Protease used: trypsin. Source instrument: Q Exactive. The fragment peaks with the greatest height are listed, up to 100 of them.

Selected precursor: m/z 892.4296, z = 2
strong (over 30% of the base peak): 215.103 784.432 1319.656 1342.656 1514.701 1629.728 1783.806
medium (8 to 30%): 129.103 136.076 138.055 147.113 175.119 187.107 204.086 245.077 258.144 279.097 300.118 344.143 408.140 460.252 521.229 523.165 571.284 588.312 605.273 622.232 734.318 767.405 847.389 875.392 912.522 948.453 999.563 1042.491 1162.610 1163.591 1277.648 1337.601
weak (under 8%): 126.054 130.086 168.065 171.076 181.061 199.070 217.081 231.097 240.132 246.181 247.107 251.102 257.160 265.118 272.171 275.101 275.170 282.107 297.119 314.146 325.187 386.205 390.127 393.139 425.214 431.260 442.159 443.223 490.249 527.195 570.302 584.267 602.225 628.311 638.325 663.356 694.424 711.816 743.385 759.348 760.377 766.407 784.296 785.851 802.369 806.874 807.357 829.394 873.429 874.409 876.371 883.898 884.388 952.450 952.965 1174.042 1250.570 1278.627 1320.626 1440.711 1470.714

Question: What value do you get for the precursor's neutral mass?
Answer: (m/z − 1.00728) × 2 = 1782.845 Da.

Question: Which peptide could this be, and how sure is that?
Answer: VDEYDYSKPVQGQQK (0.99)

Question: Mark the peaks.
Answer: y(1) 147.113, y(2) 275.170, y(4) 460.252, y(5) 588.312, y(7) 784.432, y(8) 912.522, y(9) 999.563, y(10) 1162.610, y(11) 1277.648, y(12) 1440.711, b(2) 215.103, b(3) 344.143, b(5) 622.232, y(1)-H2O 129.103, y(1)-NH3 130.086, y(2)-H2O 257.160, y(2)-NH3 258.144, y(3)-NH3 386.205, y(4)-NH3 443.223, y(5)-NH3 571.284, y(7)-NH3 767.405, a(2) 187.107, precursor-NH3++ 883.898, internal QGQ 314.146, internal PVQ 325.187, internal DEY-H2O 390.127, internal DEY 408.140, internal YDY 442.159, internal DEYD 523.165, internal PVQGQQ 638.325, imm(Y) 136.076

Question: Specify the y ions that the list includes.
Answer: y1, y2, y4, y5, y7, y8, y9, y10, y11 and y12.